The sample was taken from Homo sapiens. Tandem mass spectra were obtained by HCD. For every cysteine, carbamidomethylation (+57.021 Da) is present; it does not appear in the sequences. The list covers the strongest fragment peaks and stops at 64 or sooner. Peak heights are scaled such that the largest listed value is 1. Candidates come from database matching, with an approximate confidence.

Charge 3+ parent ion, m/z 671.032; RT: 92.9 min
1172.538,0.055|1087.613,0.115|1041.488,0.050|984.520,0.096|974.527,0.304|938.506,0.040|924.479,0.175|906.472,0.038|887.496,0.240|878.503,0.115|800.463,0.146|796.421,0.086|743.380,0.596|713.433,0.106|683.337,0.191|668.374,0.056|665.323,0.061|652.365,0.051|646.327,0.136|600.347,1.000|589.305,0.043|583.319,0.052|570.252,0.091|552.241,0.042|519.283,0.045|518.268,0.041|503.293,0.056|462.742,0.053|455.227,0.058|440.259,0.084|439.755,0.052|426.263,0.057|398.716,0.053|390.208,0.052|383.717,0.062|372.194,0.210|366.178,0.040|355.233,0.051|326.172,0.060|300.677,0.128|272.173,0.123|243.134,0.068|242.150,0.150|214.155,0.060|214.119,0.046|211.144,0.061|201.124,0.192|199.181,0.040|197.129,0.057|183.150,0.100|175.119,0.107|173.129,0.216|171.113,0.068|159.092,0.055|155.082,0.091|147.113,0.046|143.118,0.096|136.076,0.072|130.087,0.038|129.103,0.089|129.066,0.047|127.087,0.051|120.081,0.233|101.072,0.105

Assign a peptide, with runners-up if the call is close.
  GPSAAADILQLSSSLPLQSR - 0.99

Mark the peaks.
- y1, 175.12
- y3, 390.21
- y4, 503.29
- y5, 600.35
- y5++, 300.68
- y6, 713.43
- y7, 800.46
- y8, 887.50
- y9, 974.53
- y10, 1087.61
- b2, 155.08
- b6, 455.23
- b7, 570.25
- b8, 683.34
- b9, 796.42
- b10, 924.48
- y5-NH3, 583.32
- b5-H2O, 366.18
- b7-H2O, 552.24
- b8-H2O, 665.32
- b10-H2O, 906.47
- a2, 127.09
- a3, 214.12
- internal LS-CO, 173.13
- internal LP-CO, 183.15
- internal LS, 201.12
- internal LP, 211.14
- internal LQ-CO, 214.16
- internal LQ, 242.15
- internal ILQ, 355.23
- immonium Q, 101.07

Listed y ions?
y1, y3, y4, y5, y6, y7, y8, y9 and y10.

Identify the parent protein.
E3 ubiquitin-protein ligase HUWE1 (HUWE1, Q7Z6Z7), residues 2582 to 2601.

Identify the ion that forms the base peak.
m/z 600.347: y5, the last 5 residues (PLQSR), charge 1+.

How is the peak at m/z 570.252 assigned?
m/z: 570.252 | Ion: b7 | Description: the first 7 residues (GPSAAAD), charge 1+